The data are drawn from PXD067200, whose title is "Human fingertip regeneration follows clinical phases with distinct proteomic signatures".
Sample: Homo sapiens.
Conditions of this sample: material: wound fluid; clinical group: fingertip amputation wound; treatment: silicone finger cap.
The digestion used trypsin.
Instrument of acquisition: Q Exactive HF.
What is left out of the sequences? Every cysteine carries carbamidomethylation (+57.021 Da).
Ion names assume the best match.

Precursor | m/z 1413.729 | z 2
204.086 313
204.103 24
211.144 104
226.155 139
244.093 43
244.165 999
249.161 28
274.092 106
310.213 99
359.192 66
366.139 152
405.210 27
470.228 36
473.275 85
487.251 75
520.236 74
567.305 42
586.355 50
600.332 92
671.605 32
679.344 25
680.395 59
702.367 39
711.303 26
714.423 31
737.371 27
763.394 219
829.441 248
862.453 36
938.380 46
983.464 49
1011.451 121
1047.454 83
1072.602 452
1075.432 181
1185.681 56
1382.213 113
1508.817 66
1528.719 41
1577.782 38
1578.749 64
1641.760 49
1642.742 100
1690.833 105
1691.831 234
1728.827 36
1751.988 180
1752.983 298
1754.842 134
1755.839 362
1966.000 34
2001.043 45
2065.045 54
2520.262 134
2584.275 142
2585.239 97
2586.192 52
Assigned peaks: 226.16 -> y2-H2O, 244.17 -> y2, 310.21 -> int. PLV, 359.19 -> y3, 405.21 -> int. YIQ, 470.23 -> y4-NH3, 473.28 -> int. PLVY, 487.25 -> y4, 520.24 -> int. YIQD, 586.36 -> int. PLVYI, 600.33 -> y5, 680.40 -> int. PLNELI, 763.39 -> y6, 862.45 -> y7, 938.38 -> b8, 1011.45 -> b9-CH4SO, 1047.45 -> a9, 1072.60 -> y9, 1075.43 -> b9, 1185.68 -> y10, 1641.76 -> b14, 1690.83 -> b15-CH4SO, 1751.99 -> y15, 1752.98 -> y15 13C, 1754.84 -> b15
ID: VVSM(ox)DENFHPLNELIPLVYIQDPK
Confidence: 0.90
Alternative assignments: none
Molecular formula: C129H200N30O39S
Calculated monoisotopic mass: 2825.4310 Da
Protein's organism: Homo sapiens